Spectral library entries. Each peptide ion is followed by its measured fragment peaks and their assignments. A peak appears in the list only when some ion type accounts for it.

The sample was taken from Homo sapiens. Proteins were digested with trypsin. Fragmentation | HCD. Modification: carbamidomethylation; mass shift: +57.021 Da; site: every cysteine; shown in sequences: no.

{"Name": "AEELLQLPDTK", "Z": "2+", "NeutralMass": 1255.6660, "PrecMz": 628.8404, "mz_values": [129.102, 173.092, 201.087, 213.087, 215.139, 230.150, 242.150, 243.134, 248.160, 314.135, 330.129, 354.167, 355.235, 363.189, 372.175, 442.231, 443.214, 460.240, 573.325, 683.372, 684.358, 701.383, 814.467, 927.548, 1056.589], "intensity_values": [11, 49, 84, 8, 9, 12, 12, 12, 67, 14, 41, 8, 8, 9, 7, 13, 15, 100, 34, 12, 29, 20, 31, 14, 12], "ion": ["y1-H2O", "a2", "b2", "PD internal", "EL-CO internal", "y2-H2O", "LQ internal", "EL internal", "y2", "PDT internal", "b3", "EEL-H2O internal", "LLQ internal", "y3", "EEL internal", "y4-H2O", "b4", "y4", "y5", "y6-H2O", "b6", "y6", "y7", "y8", "y9"]}
Conf.: near certain, 99%

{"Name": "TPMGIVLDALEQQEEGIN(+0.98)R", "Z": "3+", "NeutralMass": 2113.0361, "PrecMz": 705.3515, "mz_values": [102.055, 175.118, 460.249, 478.724, 589.293, 599.323, 718.333, 807.904, 827.438, 846.406, 898.472, 974.443, 1103.480], "intensity_values": [100, 16, 23, 18, 26, 26, 62, 99, 48, 41, 52, 20, 18], "ion": ["Imm-E", "y1", "y4", "y8-H2O++", "y5", "b6", "y6", "y14++", "b8", "y7", "b9", "y8", "y9"]}
Conf.: near certain, 99%

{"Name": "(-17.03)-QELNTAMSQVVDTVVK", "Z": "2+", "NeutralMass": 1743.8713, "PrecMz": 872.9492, "mz_values": [129.103, 130.087, 147.113, 198.088, 216.099, 228.135, 246.183, 311.172, 326.172, 329.182, 345.251, 354.167, 446.299, 468.211, 551.248, 561.327, 569.258, 622.285, 640.296, 660.398, 759.466, 887.522, 974.555, 1105.596, 1176.628, 1177.636], "intensity_values": [16, 16, 34, 9, 28, 24, 22, 14, 7, 8, 9, 12, 17, 10, 100, 24, 42, 57, 13, 26, 19, 13, 43, 27, 15, 17], "ion": ["y1-H2O", "y1-NH3", "y1", "NT-H2O internal", "NT internal", "LN internal", "y2", "LNT-H2O internal", "a3", "LNT internal", "y3", "b3", "y4", "b4", "b5-H2O", "y5", "b5", "b6-H2O", "b6", "y6", "y7", "y8", "y9", "y10", "y11", "y11 iso1"]}
Conf.: near certain, 99%